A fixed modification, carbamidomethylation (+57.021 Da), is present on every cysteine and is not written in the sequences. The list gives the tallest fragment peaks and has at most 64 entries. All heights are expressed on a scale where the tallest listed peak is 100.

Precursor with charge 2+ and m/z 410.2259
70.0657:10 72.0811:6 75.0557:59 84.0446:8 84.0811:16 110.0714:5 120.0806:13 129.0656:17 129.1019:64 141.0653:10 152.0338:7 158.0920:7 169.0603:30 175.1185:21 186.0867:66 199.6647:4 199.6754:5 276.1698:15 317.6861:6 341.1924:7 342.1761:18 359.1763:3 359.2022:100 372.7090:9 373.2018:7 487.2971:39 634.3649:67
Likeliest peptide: GQFKPSR (secure)
Modifications: none
Calculated mass: 818.4399 Da
Error: -3.2 ppm
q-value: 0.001
Ion assignments: 70.0657 -> P immonium | 84.0446 -> Q-NH3 immonium | 84.0811 -> K-NH3 immonium | 120.0806 -> F immonium | 158.0920 -> a2 | 169.0603 -> b2-NH3 | 175.1185 -> y1 | 186.0867 -> b2 | 276.1698 -> internal-FK | 317.6861 -> y5^2+ | 341.1924 -> y3-H2O | 342.1761 -> y3-NH3 | 359.2022 -> y3 | 372.7090 -> y6-H2O^2+ | 373.2018 -> y6-NH3^2+ | 487.2971 -> y4 | 634.3649 -> y5

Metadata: Source organism: Bos taurus. Conditions of this sample: strain: TBL20 (BL20 infected with Theileria annulata Hissar); material: extracellular vesicles from culture supernatant; treatment: Theileria annulata infection; time: 12 hours conditioning; medium: RPMI with 20% EV-depleted fetal calf serum; extract: ultracentrifugation EV pellet, tryptic digest. Protein cleavage by trypsin. Run on Q Exactive.